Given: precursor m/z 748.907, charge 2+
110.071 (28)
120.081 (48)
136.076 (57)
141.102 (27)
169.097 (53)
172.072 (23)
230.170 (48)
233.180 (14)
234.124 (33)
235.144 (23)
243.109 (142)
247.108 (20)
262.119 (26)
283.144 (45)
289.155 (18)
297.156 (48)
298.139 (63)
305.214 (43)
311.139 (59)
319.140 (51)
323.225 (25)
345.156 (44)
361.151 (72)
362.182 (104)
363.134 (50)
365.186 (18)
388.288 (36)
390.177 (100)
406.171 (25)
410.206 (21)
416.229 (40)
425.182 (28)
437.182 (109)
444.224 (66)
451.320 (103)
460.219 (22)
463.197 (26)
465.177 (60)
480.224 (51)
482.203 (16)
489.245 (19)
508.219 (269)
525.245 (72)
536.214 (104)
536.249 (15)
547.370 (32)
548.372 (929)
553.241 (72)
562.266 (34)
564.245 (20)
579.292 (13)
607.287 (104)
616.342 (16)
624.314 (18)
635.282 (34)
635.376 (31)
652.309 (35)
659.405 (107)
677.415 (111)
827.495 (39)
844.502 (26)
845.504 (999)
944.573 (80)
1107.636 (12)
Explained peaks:
120.08 → immonium F
136.08 → immonium Y
141.10 → internal PA-CO
169.10 → internal PA
172.07 → internal GN
234.12 → internal NF-CO
243.11 → b3
262.12 → internal NF
283.14 → internal FY-CO
298.14 → internal PAE
305.21 → intact tag
311.14 → internal FY
319.14 → internal GNF
362.18 → a4
390.18 → b4
410.21 → internal FYV
425.18 → internal NFY
451.32 → y1
482.20 → internal GNFY
525.25 → a5
536.21 → b5-NH3
548.37 → y2
553.24 → b5
624.31 → a6
635.28 → b6-NH3
652.31 → b6
659.41 → y3-H2O
677.42 → y3
827.50 → y5-H2O
845.50 → y5
944.57 → y6
1107.64 → y7
Assignment: AGNFYVPAEPK[TMTpro], 0.99
Mods: a TMTpro tag on K11; Molecular formula: C64[13C]7H106N14[15N]2O19; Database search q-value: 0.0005; Measured neutral mass: 1495.799 Da; Order not shown by the fragments: A1-N3, P7-A8

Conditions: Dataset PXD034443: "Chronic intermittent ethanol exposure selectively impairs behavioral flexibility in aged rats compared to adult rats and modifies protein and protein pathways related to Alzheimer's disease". The analysed material came from Rattus norvegicus. Protease for the digest: trypsin. Recorded on Q Exactive HF.